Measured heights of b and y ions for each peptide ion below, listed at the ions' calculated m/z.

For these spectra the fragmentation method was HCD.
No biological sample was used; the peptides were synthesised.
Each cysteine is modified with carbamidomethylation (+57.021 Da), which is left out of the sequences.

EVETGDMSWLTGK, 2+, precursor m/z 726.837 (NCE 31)
```text
994.466 [100%] "y(9)"
1095.514 [98%] "y(10)"
305.182 [93%] "y(3)"
1224.557 [67%] "y(11)"
229.118 [63%] "b(2)"
691.377 [61%] "y(6)"
418.266 [55%] "y(4)"
204.134 [46%] "y(2)"
822.418 [46%] "y(7)"
937.445 [38%] "y(8)"
604.345 [37%] "y(5)"
147.113 [22%] "y(1)"
358.161 [17%] "b(3)"
548.261 [5%] "y(10)++"
```

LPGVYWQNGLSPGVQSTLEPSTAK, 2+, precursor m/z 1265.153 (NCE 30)
```text
503.282 [100%] "y(5)"
1314.690 [57%] "y(13)"
1401.722 [27%] "y(14)"
632.325 [16%] "y(6)"
933.489 [16%] "y(9)"
1215.616 [16%] "b(11)"
530.297 [14%] "b(5)"
716.377 [13%] "b(6)"
367.234 [12%] "b(4)"
1015.500 [12%] "b(9)"
1061.547 [12%] "y(10)"
1128.584 [10%] "b(10)"
745.409 [9%] "y(7)"
1571.828 [9%] "y(16)"
844.435 [8%] "b(7)"
846.457 [8%] "y(8)"
958.478 [7%] "b(8)"
268.166 [6%] "b(3)"
319.198 [6%] "y(3)"
1208.611 [6%] "y(23)++"
1217.637 [6%] "y(12)"
1685.870 [5%] "y(17)"
1468.758 [4%] "b(14)"
211.144 [3%] "b(2)"
218.150 [3%] "y(2)"
1514.806 [3%] "y(15)"
147.113 [2%] "y(1)"
406.230 [2%] "y(4)"
1160.616 [2%] "y(11)"
1813.929 [2%] "y(18)"
```

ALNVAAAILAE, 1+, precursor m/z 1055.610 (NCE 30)
```text
611.351 [100%] "b(7)"
540.314 [57%] "b(6)"
398.240 [52%] "b(4)"
724.435 [52%] "b(8)"
469.277 [41%] "b(5)"
299.171 [40%] "b(3)"
837.519 [12%] "b(9)"
```

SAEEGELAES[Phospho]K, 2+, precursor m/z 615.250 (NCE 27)
```text
159.076 [100%] "b(2)"
813.339 [81%] "y(7)"
942.382 [60%] "y(8)"
514.191 [49%] "y(4)"
627.275 [43%] "y(5)"
288.119 [42%] "b(3)"
1071.424 [41%] "y(9)"
417.162 [19%] "b(4)"
147.113 [18%] "y(1)"
443.154 [17%] "y(3)"
314.111 [16%] "y(2)"
536.216 [15%] "y(9)++"
756.318 [13%] "y(6)"
603.226 [11%] "b(6)"
```

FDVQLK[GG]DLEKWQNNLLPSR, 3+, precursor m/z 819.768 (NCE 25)
```text
984.537 [100%] "y(15)++"
359.204 [89%] "y(3)"
927.995 [87%] "y(14)++"
813.458 [49%] "y(7)"
1048.566 [47%] "y(16)++"
472.288 [40%] "y(4)"
806.926 [40%] "y(13)++"
263.103 [39%] "b(2)"
941.516 [31%] "y(8)"
628.349 [28%] "y(10)++"
1050.050 [26%] "b(16)++"
490.230 [24%] "b(4)"
603.314 [24%] "b(5)"
362.171 [21%] "b(3)"
1127.596 [21%] "y(9)"
822.923 [19%] "b(12)++"
1098.100 [18%] "y(17)++"
749.412 [16%] "y(12)++"
845.452 [16%] "b(6)"
692.870 [15%] "y(11)++"
585.372 [13%] "y(5)"
993.508 [12%] "b(15)++"
1155.614 [11%] "y(18)++"
175.119 [10%] "y(1)"
758.893 [10%] "b(11)++"
1202.605 [10%] "b(9)"
936.966 [7%] "b(14)++"
1073.563 [7%] "b(8)"
879.944 [6%] "b(13)++"
471.262 [5%] "y(8)++"
```

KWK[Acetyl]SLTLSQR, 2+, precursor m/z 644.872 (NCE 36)
```text
974.563 [100%] "y(8)"
804.457 [91%] "y(7)"
1160.642 [55%] "y(9)"
604.341 [24%] "y(5)"
717.425 [20%] "y(6)"
175.119 [14%] "y(1)"
503.294 [10%] "y(4)"
390.210 [9%] "y(3)"
315.182 [8%] "b(2)"
485.287 [7%] "b(3)"
786.451 [7%] "b(6)"
303.178 [4%] "y(2)"
572.319 [4%] "b(4)"
580.825 [3%] "y(9)++"
685.403 [1%] "b(5)"
899.535 [1%] "b(7)"
```

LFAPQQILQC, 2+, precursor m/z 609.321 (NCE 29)
```text
179.048 [100%] "y(1)"
307.107 [49%] "y(2)"
261.160 [46%] "b(2)"
798.451 [43%] "b(7)"
685.367 [33%] "b(6)"
420.191 [25%] "y(3)"
886.445 [25%] "y(7)"
911.535 [15%] "b(8)"
332.197 [14%] "b(3)"
533.275 [7%] "y(4)"
1039.594 [6%] "b(9)"
557.308 [5%] "b(5)"
661.334 [4%] "y(5)"
957.482 [4%] "y(8)"
```

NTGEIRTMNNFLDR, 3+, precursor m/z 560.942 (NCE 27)
```text
733.364 [100%] "y(12)++"
640.332 [19%] "y(10)++"
216.098 [13%] "b(2)"
783.888 [13%] "y(13)++"
704.854 [11%] "y(11)++"
403.230 [9%] "y(3)"
175.119 [7%] "y(1)"
583.790 [6%] "y(9)++"
515.246 [4%] "b(5)"
550.298 [4%] "y(4)"
664.341 [4%] "y(5)"
778.384 [4%] "y(6)"
290.146 [2%] "y(2)"
696.340 [2%] "b(12)++"
```

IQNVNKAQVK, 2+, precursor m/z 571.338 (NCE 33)
```text
900.526 [100%] "y(8)"
242.150 [52%] "b(2)"
687.415 [40%] "y(6)"
514.796 [32%] "y(9)++"
786.483 [27%] "y(7)"
445.277 [23%] "y(4)"
147.113 [21%] "y(1)"
356.193 [20%] "b(3)"
246.181 [17%] "y(2)"
450.767 [15%] "y(8)++"
573.372 [11%] "y(5)"
896.495 [10%] "b(8)"
374.240 [8%] "y(3)"
1028.585 [7%] "y(9)"
768.436 [6%] "b(7)"
995.563 [6%] "b(9)"
455.261 [5%] "b(4)"
344.211 [2%] "y(6)++"
448.751 [2%] "b(8)++"
569.304 [2%] "b(5)"
697.399 [2%] "b(6)"
```

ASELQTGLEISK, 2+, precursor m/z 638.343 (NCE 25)
```text
747.425 [100%] "y(7)"
875.483 [77%] "y(8)"
288.119 [61%] "b(3)"
646.377 [57%] "y(6)"
988.567 [40%] "y(9)"
401.203 [38%] "b(4)"
234.145 [35%] "y(2)"
159.076 [20%] "b(2)"
476.271 [19%] "y(4)"
347.229 [17%] "y(3)"
529.262 [17%] "b(5)"
494.787 [11%] "y(9)++"
1117.610 [10%] "y(10)"
630.309 [9%] "b(6)"
147.113 [7%] "y(1)"
559.309 [7%] "y(10)++"
589.356 [7%] "y(5)"
602.825 [6%] "y(11)++"
438.245 [5%] "y(8)++"
929.457 [5%] "b(9)"
800.415 [4%] "b(8)"
1042.542 [4%] "b(10)"
687.331 [2%] "b(7)"
374.216 [1%] "y(7)++"
1129.573 [1%] "b(11)"
1204.642 [1%] "y(11)"
```